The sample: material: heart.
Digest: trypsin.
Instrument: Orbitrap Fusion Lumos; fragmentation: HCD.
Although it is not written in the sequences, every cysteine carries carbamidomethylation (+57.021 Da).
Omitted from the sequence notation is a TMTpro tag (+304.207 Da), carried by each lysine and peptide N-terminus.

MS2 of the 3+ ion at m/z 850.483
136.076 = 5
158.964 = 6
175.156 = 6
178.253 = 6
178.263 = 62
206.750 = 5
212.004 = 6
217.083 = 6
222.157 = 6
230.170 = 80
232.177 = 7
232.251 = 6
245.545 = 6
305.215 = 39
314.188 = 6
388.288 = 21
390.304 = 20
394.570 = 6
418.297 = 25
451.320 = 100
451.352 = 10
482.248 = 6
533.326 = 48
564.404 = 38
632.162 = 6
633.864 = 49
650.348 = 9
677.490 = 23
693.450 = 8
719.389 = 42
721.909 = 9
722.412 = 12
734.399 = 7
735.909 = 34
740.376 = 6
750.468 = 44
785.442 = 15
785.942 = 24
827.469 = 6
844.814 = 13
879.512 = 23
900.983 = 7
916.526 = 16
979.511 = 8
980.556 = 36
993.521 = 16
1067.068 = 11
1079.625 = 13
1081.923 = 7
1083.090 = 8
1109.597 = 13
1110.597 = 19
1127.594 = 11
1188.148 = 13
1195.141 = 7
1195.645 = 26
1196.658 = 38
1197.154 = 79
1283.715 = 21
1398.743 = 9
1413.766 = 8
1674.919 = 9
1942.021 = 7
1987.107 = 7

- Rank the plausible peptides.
  1. IDADKDGFVTEGELK (prob. 99%)

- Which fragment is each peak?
  305.215,whole tag
390.304,a(1)
418.297,b(1)
451.320,y(1)
533.326,b(2)
564.404,y(2)
633.864,b(6)(2+)
693.450,y(3)
719.389,b(4)
734.399,DADK internal
735.909,b(8)(2+)
750.468,y(4)
785.442,b(9)(2+)
785.942,b(9)(2+) 13C
879.512,y(5)
980.556,y(6)
993.521,b(13)(2+)
1079.625,y(7)
1283.715,y(9)
1398.743,y(10)

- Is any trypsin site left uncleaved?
  Yes: after K5 (1 in all).

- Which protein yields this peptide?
  Calumenin (Calu, Q6XLQ8), residues 80 to 94.

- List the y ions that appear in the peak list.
  y1, y2, y3, y4, y5, y6, y7, y9 and y10.

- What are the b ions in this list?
  b1, b2, b4, b6, b8, b9 and b13.